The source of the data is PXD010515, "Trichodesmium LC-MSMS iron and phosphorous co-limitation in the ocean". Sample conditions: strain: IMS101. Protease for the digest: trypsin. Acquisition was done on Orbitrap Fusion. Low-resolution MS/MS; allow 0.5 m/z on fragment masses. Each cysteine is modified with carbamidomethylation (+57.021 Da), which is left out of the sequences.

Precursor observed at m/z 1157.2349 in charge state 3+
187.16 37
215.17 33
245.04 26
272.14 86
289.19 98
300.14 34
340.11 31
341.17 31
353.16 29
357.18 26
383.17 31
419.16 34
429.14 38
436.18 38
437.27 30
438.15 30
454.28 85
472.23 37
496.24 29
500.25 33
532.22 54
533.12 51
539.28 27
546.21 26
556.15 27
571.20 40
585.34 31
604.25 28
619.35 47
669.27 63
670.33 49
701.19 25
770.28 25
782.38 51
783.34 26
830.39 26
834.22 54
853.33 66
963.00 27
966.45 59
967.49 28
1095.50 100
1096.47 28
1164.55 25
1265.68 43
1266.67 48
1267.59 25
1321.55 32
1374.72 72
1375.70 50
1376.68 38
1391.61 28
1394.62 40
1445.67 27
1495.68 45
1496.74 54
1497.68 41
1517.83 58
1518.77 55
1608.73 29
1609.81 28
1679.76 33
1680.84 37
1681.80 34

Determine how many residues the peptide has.
32 residues long.

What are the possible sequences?
TLGISLPM[+15.9949]CQDADSTAIAITEGIELALHQDNR
Match confidence: confident

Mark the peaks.
y2 289.19; y4 532.22; y5 669.27; y6 782.38; y7 853.33; y8 966.45; y9 1095.50; y11 1265.68; y12 1394.62; y13 1495.68; y14 1608.73; y15 1679.76; y24^2 1321.55; b2 215.17; b3 272.14; b5 472.23; b6 585.34; b5-18 454.28; b16-18^2 830.39; a2 187.16; a4 357.18; y6+i 783.34; y8+i 967.49; y9+i 1096.47; y14+i 1609.81; y15+i 1680.84

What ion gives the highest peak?
m/z 1095.50, ion y9, the last 9 residues (ELALHQDNR), charge 1+.

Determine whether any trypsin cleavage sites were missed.
It has none.

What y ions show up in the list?
y2, y4, y5, y6, y7, y8, y9, y11, y12, y13, y14, y15 and y24.

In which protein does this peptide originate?
Probable cytosol aminopeptidase (pepA, Q11A96), residues 115 to 146.